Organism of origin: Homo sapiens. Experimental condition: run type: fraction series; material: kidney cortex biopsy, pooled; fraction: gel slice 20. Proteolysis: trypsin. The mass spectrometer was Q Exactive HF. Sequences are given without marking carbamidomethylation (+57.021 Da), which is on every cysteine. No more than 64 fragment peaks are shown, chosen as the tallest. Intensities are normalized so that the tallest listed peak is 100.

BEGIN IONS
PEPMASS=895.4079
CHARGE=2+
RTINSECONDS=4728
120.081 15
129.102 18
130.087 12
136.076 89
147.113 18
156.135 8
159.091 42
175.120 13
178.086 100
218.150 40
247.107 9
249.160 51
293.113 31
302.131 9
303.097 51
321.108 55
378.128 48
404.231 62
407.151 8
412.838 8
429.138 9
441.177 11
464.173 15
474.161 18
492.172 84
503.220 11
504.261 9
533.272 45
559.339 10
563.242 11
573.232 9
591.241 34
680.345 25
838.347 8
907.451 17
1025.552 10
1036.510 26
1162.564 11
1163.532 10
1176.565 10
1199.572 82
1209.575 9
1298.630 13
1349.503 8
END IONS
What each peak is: 178.086 a1, 136.076 imm(Y), 492.172 b4, 1199.572 y9, 404.231 y3, 321.108 b2, 303.097 b2-H2O, 378.128 b3, 533.272 y4, 159.091 imm(W), 218.150 y2, 591.241 b5, 293.113 a2, 1036.510 y8, 680.345 y5, 147.113 y1, 129.102 y1-H2O, 474.161 b4-H2O, 120.081 imm(F), 1298.630 y10, 130.087 y1-NH3, 563.242 a5, 573.232 b5-H2O
Top candidate: (+42.01)-YDGNVYENLFEWAK 0.85; alternatively another sequence or form 0.15
Molecular formula: C84H112N18O26
Calculated monoisotopic mass: 1788.7995 Da
Error: +1.0 ppm
Intensity explained: 79%
Cleavages seen: 10 of 13
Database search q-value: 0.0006
Species: Homo sapiens
Neutral mass: 1788.801 Da